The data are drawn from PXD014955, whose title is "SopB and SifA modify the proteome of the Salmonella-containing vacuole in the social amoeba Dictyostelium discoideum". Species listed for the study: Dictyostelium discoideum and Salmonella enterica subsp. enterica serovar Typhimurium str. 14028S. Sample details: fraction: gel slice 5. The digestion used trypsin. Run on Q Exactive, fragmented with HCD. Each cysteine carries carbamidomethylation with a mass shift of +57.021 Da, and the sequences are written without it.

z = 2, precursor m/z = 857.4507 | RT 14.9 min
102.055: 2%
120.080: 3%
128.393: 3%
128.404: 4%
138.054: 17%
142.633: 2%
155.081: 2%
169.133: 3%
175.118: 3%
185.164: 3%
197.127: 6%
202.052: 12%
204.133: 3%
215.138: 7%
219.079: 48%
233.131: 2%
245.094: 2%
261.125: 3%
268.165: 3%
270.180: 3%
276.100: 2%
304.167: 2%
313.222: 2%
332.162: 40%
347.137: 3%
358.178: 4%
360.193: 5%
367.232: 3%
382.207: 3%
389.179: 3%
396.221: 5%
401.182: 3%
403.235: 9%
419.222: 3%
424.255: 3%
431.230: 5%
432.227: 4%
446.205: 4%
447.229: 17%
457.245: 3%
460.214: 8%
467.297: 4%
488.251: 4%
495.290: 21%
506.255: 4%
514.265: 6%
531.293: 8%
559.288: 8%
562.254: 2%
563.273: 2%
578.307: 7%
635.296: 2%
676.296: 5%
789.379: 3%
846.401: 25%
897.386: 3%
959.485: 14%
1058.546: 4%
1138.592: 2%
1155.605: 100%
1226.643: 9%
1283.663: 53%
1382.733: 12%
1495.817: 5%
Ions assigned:
y1 +R: 175.118
y4 +GGA: 360.193
y5 +S: 447.229
y6 +D: 562.254
y7 +N: 676.296
y8 +L: 789.379
y9 +G: 846.401
y10 +I: 959.485
y11 +V: 1058.546
y12 +P: 1155.605
y12++: 578.307
y13 +A: 1226.643
y14 +G: 1283.663
y15 +V: 1382.733
y16 +L: 1495.817
b2 +AM(+15.99): 219.079
b3 +L: 332.162
b4 +V: 431.230
b5 +G: 488.251
b6 +A: 559.288
b2-CH4SO: 155.081
b3-CH4SO: 268.165
b4-CH4SO: 367.232
b5-CH4SO: 424.255
b6-CH4SO: 495.290
a3: 304.167
a4: 403.235
a6: 531.293
internal PV-CO: 169.133
internal PV: 197.127
internal M(+15.99)L-CO: 233.131
internal M(+15.99)L: 261.125
internal LVG: 270.180
Candidates: {"AM(+15.99)LVGAPVIGLNDSGGAR": "99%"}
Mods: oxidation on M2
Matched intensity: 78%
Bonds covered: 14 of 17
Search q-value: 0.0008
Protein: Propionyl-CoA carboxylase beta chain, mitochondrial (pccB, Q8T131)
Location: 163-180
Organism: Dictyostelium discoideum
Residues whose order the peaks leave open: A1-M2, G15-A17